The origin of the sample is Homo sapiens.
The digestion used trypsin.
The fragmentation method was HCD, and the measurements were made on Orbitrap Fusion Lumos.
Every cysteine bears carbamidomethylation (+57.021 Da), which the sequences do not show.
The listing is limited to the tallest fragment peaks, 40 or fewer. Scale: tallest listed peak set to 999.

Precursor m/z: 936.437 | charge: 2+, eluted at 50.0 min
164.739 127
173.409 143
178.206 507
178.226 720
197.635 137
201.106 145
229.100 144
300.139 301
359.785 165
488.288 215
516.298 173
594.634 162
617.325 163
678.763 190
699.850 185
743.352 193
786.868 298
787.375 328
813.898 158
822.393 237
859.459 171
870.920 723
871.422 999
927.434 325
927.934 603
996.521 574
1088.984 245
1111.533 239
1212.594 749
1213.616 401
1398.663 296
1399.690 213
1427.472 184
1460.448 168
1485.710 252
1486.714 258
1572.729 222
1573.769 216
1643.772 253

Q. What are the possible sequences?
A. MPASSWTDHK(+114.04)EALER (confidence 99%)

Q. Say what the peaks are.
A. a2+ = 201.106, b2+ = 229.100, b3+ = 300.139, y4+ = 488.288, y5+ = 617.325, y10++ = 699.850, y11++ = 743.352, y12++ = 786.868, y12++ M+1 = 787.375, y13++ = 822.393, y6+ = 859.459, y14++ = 870.920, y14++ M+1 = 871.422, parent-H2O++ = 927.434, parent-NH3++ = 927.934, y7+ = 996.521, y8+ = 1111.533, y9+ = 1212.594, y10+ = 1398.663, y11+ = 1485.710, y11+ M+1 = 1486.714, y12+ = 1572.729, y13+ = 1643.772

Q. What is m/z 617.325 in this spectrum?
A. m/z 617.325 corresponds to y5+, i.e. the last 5 residues (EALER), charge 1+.

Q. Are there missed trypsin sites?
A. Count: 0.